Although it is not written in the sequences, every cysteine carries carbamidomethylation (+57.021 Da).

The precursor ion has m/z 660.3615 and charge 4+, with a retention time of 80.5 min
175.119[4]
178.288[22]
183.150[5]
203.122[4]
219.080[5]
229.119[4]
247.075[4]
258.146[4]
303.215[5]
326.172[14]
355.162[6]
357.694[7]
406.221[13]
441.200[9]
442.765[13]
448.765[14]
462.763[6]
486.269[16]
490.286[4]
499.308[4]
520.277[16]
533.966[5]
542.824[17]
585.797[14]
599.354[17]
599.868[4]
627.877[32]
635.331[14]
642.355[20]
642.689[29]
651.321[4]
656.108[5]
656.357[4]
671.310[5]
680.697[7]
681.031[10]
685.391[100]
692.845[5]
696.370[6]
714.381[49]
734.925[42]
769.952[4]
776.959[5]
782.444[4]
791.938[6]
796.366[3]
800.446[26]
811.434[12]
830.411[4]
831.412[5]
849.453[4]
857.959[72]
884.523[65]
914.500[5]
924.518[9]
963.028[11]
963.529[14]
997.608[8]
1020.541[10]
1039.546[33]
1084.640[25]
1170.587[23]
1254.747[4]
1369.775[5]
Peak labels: 175.12: y1+, 219.08: DM-CO internal, 229.12: ID internal, 247.08: DM internal, 258.15: EK internal, 303.22: y2+, 326.17: IDP internal, 357.69: b7++, 406.22: b8++, 441.20: DPLD internal, 442.77: y7++, 462.76: b9++, 486.27: b5+, 490.29: y13+++, 499.31: y8++, 520.28: b10++, 533.97: y14+++, 542.82: y9++, 585.80: b11++, 599.35: b6+, 627.88: y11++, 635.33: b12++, 642.36: y17+++, 642.69: y17+++ iso1, 656.11: prec-NH3++++, 656.36: prec-NH3++++ iso1, 671.31: PLDMVD internal, 680.70: y18+++, 681.03: y18+++ iso1, 685.39: y12++, 692.85: b13++, 696.37: b7-H2O+, 714.38: b7+, 734.93: y13++, 791.94: y14-NH3++, 800.45: y14++, 811.43: b8+, 849.45: y15-NH3++, 857.96: y15++, 884.52: y7+, 914.50: y16++, 924.52: b9+, 963.03: y17++, 963.53: y17++ iso1, 997.61: y8+, 1020.54: y18++, 1039.55: b10+, 1084.64: y9+, 1170.59: b11+, 1254.75: y11+, 1369.78: y12+
ID: SKGNVIDPLDMVDGISLPELLEKR - firm, 99%
PTMs: none | Precursor error: +4.6 ppm | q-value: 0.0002 | Source protein: Valine--tRNA ligase (valS, Q8XCB3)

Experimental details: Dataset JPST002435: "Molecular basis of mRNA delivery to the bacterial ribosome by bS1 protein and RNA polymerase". Material from Escherichia coli was analysed. The sample: fraction: peptide SEC fraction 7. Digest: trypsin. Recorded with HCD fragmentation (instrument: Orbitrap Fusion Lumos).